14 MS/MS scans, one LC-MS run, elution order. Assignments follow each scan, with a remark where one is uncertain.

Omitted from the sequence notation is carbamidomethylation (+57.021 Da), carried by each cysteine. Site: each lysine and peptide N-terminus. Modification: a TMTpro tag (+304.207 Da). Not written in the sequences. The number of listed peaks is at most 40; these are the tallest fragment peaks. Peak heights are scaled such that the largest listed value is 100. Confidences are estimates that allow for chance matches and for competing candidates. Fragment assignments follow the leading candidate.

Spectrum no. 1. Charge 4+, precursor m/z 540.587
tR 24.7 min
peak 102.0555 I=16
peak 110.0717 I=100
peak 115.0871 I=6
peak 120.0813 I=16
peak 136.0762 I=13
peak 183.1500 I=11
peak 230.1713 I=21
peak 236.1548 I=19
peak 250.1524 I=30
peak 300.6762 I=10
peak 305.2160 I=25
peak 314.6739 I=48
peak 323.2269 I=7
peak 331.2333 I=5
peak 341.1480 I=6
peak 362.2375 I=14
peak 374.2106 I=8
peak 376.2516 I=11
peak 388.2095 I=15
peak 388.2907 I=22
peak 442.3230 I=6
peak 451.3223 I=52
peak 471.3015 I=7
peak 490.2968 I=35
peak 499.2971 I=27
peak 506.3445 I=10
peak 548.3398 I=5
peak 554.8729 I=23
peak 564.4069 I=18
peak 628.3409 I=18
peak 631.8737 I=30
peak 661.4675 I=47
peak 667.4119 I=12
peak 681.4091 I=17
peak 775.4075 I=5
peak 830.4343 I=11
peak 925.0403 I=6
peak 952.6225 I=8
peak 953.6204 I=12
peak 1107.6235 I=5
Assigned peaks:
y1 +K	451.3223
y2 +I	564.4069
y3++ +P	331.2333
b1 +A	376.2516
b2 +N	490.2968
b5 +PQD	830.4343
b6++ +K	631.8737
b7++ +V	681.4091
int. PQD	341.1480
int. DK	548.3398
imm(H)	110.0717
intact tag	305.2160
ID: ANPQDKVHPIK (firm)

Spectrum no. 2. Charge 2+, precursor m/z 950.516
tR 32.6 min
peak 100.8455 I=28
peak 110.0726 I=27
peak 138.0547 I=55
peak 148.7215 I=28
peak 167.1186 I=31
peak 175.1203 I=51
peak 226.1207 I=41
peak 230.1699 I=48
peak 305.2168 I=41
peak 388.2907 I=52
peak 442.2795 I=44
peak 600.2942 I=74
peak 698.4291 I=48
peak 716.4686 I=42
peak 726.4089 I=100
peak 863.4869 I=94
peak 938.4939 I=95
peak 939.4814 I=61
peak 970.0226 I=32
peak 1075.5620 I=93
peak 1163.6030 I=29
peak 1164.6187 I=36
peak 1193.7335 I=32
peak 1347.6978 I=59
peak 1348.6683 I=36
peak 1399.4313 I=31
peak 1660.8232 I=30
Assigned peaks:
y1 +R	175.1203
y7	863.4869
y9 +PD	1075.5620
b1 +H	442.2795
b3 +FH	726.4089
imm(H)	110.0726
intact tag	305.2168
ID: HFHVPDQGINIYR (good)

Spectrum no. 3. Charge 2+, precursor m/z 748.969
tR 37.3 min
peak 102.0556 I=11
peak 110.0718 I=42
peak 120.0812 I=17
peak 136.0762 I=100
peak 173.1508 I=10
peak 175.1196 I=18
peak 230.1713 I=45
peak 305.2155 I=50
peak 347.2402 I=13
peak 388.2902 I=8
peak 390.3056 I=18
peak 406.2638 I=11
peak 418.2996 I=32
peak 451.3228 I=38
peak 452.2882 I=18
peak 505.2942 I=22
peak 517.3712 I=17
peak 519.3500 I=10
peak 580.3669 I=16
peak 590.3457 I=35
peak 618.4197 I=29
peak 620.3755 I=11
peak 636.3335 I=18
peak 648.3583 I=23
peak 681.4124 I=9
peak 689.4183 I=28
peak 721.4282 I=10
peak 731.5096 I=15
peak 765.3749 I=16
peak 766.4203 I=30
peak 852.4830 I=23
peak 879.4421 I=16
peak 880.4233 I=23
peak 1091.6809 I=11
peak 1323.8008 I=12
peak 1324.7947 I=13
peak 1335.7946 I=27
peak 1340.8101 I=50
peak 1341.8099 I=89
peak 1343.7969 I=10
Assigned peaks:
y1 +R	175.1196
y8	766.4203
y11 +LVL	1091.6809
b1 +T	406.2638
b2 +L	519.3500
b3 +V	618.4197
b4 +L	731.5096
y7-NH3	636.3335
imm(H)	110.0718
intact tag	305.2155
ID: TLVLLGAHGVGR (good)

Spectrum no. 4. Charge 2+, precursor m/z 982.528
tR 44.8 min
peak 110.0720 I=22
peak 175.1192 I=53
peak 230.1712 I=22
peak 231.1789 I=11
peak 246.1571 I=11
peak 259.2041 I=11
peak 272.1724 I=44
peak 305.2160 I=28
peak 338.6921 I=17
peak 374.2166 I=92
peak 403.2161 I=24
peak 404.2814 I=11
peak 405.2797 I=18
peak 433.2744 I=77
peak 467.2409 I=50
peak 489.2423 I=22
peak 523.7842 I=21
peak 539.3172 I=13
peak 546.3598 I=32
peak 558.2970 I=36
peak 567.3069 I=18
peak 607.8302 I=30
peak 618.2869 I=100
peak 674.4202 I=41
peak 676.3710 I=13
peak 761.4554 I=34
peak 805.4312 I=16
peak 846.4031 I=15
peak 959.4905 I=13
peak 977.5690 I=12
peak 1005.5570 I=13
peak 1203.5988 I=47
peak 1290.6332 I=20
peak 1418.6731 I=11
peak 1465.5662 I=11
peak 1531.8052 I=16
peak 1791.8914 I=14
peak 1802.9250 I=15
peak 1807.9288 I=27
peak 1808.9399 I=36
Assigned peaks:
y1 +R	175.1192
y2 +A	246.1571
y3 +Q	374.2166
y4 +D	489.2423
y5 +E	618.2869
y7 +LD	846.4031
y8 +I	959.4905
y10 +PF	1203.5988
y11 +S	1290.6332
y12 +Q	1418.6731
y13 +L	1531.8052
b1 +Q	433.2744
b2 +L	546.3598
b3 +Q	674.4202
b4 +S	761.4554
b6 +PF	1005.5570
a1	405.2797
intact tag	305.2160
ID: QLQSPFILDEDQAR (firm)

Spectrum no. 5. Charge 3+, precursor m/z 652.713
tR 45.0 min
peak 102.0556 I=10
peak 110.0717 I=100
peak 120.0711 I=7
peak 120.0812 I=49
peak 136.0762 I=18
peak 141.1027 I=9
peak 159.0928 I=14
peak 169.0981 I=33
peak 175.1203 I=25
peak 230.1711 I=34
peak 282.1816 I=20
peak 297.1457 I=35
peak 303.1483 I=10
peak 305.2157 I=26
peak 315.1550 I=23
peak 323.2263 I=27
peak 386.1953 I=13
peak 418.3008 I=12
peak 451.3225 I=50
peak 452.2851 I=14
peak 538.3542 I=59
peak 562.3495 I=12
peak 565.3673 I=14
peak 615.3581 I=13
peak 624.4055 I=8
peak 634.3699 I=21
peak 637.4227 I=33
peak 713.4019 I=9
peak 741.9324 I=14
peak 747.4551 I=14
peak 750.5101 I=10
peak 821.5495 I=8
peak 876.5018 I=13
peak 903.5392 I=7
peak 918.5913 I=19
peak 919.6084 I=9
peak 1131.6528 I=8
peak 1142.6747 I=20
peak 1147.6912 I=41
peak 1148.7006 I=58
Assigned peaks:
y1 +K	451.3225
b1 +L	418.3008
b3 +ES	634.3699
b4 +L	747.4551
b5 +E	876.5018
y2-NH3	562.3495
imm(E)	102.0556
intact tag	305.2157
ID: LESLETLSAEQK (good)

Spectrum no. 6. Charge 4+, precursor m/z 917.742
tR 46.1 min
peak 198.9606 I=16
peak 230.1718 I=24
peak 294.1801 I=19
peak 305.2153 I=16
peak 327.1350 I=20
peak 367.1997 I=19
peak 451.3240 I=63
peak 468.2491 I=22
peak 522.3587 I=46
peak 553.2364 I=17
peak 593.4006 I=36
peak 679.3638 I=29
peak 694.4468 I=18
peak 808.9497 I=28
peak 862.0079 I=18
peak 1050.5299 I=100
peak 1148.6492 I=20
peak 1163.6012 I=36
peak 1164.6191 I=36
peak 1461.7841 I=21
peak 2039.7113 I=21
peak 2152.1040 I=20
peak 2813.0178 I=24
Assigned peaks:
y1 +K	451.3240
y2 +A	522.3587
y3 +A	593.4006
y4 +T	694.4468
y9	1148.6492
b4	679.3638
b7 +LEE	1050.5299
b8 +I	1163.6012
int. PPTA	367.1997
int. PPTAT	468.2491
intact tag	305.2153
ID: DSATLEEIPLTQTSDFPPTATPASAQTAAK (good)

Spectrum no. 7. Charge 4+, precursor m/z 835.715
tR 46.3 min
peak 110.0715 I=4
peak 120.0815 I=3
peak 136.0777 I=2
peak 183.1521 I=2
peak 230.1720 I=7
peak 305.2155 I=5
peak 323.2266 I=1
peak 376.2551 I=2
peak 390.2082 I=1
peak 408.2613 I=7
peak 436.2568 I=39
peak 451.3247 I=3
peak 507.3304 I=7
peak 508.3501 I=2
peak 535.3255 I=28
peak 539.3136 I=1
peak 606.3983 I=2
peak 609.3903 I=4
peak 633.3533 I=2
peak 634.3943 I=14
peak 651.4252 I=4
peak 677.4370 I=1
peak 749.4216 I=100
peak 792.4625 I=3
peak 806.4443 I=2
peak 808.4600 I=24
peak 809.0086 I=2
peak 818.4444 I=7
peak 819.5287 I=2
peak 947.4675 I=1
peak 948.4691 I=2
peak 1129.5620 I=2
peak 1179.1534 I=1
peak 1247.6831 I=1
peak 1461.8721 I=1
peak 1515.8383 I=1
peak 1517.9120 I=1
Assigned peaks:
y1 +K	451.3247
y2 +G	508.3501
y3 +T	609.3903
y5 +PL	819.5287
b1 +A	376.2551
b2 +Y	539.3136
b10	1129.5620
imm(H)	110.0715
imm(F)	120.0815
imm(Y)	136.0777
intact tag	305.2155
ID: AYGGSGSSSAFTSFLPPRPLVHPLTGK (good)

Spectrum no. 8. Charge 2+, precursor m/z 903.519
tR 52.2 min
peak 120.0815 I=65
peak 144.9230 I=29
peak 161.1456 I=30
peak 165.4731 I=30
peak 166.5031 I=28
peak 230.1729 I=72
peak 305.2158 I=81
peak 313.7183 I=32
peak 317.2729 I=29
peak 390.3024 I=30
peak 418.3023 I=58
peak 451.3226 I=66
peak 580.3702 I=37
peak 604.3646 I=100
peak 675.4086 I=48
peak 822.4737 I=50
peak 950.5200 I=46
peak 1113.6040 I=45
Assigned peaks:
y1 +K	451.3226
y2 +E	580.3702
b1 +L	418.3023
b3 +AD	604.3646
b4 +A	675.4086
b5 +F	822.4737
b6 +Q	950.5200
b7 +Y	1113.6040
a1	390.3024
imm(F)	120.0815
intact tag	305.2158
ID: LADAFQYIEK (firm)

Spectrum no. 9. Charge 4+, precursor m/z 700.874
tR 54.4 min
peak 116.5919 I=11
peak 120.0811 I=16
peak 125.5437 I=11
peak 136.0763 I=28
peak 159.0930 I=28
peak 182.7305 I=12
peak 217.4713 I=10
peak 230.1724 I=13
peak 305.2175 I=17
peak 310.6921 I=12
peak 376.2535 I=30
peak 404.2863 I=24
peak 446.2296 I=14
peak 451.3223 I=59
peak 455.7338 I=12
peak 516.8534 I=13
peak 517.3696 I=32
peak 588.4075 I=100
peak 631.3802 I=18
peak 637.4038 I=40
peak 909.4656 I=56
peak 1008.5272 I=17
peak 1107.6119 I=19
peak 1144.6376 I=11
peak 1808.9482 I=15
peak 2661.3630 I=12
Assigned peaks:
y1 +K	451.3223
y2 +W	637.4038
b1 +A	376.2535
b4 +PTG	631.3802
b6 +YD	909.4656
b7 +V	1008.5272
b8 +V	1107.6119
y2-NH3++	310.6921
imm(Y)	136.0763
imm(W)	159.0930
intact tag	305.2175
ID: APTGYDVVAQTADGVDADLWK (good)

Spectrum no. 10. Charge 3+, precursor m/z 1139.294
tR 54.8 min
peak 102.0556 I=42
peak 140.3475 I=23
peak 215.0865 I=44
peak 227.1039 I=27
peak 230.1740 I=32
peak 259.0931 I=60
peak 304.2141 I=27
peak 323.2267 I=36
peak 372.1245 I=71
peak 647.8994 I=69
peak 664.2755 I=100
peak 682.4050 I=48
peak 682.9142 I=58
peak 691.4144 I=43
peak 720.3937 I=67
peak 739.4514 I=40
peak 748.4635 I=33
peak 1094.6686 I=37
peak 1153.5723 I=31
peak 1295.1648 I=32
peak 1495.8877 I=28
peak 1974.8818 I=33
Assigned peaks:
y5	664.2755
b4	1094.6686
b6++ +LS	647.8994
b7++ +S	691.4144
b7-H2O++	682.4050
b8-NH3++	739.4514
imm(E)	102.0556
ID: DKLELSSITPNTGISVFIIDCEEAR (tentative)

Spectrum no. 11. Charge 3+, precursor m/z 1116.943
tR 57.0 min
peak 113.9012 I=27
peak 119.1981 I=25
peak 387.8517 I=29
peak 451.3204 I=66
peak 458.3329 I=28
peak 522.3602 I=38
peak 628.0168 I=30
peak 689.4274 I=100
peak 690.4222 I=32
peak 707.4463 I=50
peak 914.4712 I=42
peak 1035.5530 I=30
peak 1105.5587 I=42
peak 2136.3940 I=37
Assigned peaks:
y1 +K	451.3204
y2 +A	522.3602
y4 +NA	707.4463
b3 +RLD	689.4274
b15++	914.4712
b17++ +LE	1035.5530
y4-NH3	690.4222
ID: RLDPGMMPLPDTAAGLEWSSLVNAAK (tentative)

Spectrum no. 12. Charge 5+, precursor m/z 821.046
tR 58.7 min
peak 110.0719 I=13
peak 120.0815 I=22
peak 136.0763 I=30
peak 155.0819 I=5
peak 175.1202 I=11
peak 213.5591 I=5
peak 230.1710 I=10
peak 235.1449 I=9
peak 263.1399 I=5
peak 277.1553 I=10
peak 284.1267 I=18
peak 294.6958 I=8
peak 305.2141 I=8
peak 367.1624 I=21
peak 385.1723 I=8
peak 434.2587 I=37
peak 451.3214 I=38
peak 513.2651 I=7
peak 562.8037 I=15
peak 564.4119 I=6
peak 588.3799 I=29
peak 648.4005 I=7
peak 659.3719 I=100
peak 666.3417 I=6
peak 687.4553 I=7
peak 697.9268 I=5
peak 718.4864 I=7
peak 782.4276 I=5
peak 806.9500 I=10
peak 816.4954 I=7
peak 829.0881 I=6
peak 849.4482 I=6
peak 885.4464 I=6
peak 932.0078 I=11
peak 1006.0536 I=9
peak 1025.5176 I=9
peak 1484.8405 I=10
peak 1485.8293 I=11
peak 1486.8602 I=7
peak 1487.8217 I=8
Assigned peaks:
y1 +K	451.3214
y2 +H	588.3799
y2++	294.6958
y3 +V	687.4553
y4 +E	816.4954
y11++	806.9500
y13++ +HI	932.0078
b1 +E	434.2587
b3 +PQ	659.3719
b7-H2O	1025.5176
int. PG	155.0819
int. YV-CO	235.1449
int. YV	263.1399
int. IY	277.1553
int. PGE	284.1267
int. PGET	385.1723
imm(H)	110.0719
imm(F)	120.0815
imm(Y)	136.0763
intact tag	305.2141
ID: EPQPGETVIYVAGAFDLFHIGHVDFLQEVHK (good)

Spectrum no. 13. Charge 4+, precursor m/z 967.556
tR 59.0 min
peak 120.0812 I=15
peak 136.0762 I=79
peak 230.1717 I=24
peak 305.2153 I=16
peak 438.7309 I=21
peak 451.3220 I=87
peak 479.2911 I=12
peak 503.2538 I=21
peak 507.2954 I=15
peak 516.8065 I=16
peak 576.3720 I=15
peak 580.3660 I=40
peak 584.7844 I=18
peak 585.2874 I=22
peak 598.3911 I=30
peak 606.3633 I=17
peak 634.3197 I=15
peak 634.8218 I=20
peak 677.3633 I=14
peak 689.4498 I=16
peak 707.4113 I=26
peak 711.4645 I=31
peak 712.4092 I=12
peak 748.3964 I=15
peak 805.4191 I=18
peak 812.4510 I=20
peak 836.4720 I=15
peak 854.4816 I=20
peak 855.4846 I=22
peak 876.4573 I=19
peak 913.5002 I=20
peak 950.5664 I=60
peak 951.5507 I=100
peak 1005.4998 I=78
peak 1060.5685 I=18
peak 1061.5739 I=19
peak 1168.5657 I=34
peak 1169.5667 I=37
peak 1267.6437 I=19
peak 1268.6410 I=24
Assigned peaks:
y1 +K	451.3220
y2 +E	580.3660
b3 +ISA	576.3720
b4 +L	689.4498
imm(F)	120.0812
imm(Y)	136.0762
intact tag	305.2153
ID: ISALQSAGVVVSMSPAQLGTTIYKEFEK (tentative)
Probable second peptide in the scan: WGEAGAEYVVESTGVFTTMEK (3+), giving b4 748.3964, b5 805.4191, y4 812.4510, b6 876.4573, y5 913.5002, b7 1005.4998, y6 1060.5685, b8 1168.5657

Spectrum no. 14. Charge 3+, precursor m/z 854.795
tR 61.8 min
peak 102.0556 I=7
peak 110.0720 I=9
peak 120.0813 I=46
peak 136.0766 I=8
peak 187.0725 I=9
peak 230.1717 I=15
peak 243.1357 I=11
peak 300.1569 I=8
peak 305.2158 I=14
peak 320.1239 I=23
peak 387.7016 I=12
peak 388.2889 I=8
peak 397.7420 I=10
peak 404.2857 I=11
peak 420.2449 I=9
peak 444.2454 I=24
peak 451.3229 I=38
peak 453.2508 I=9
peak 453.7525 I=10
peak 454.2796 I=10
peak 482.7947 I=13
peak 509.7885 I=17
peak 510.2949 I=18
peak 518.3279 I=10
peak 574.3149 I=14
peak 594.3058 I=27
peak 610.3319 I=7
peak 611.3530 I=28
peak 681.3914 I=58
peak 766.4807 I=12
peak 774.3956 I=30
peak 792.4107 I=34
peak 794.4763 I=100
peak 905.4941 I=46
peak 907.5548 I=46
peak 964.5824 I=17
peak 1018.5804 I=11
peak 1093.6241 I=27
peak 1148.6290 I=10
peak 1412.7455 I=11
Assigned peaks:
y1 +K	451.3229
y2 +C	611.3530
b1 +D	420.2449
b3 +SS	594.3058
b5 +PT	792.4107
b6 +L	905.4941
b7 +L	1018.5804
b5-H2O	774.3956
imm(E)	102.0556
imm(F)	120.0813
intact tag	305.2158
ID: DSSPTLLEALSSDFLACK (good)

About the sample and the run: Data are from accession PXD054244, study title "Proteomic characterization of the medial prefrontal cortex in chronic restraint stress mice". Derived from Mus musculus. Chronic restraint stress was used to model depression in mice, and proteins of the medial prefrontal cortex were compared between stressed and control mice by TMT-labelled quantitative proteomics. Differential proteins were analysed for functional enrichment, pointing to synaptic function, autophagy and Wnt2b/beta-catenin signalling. Sample details: material: medial prefrontal cortex. Enzymatic digestion was performed using trypsin. Data acquired on Orbitrap Fusion Lumos.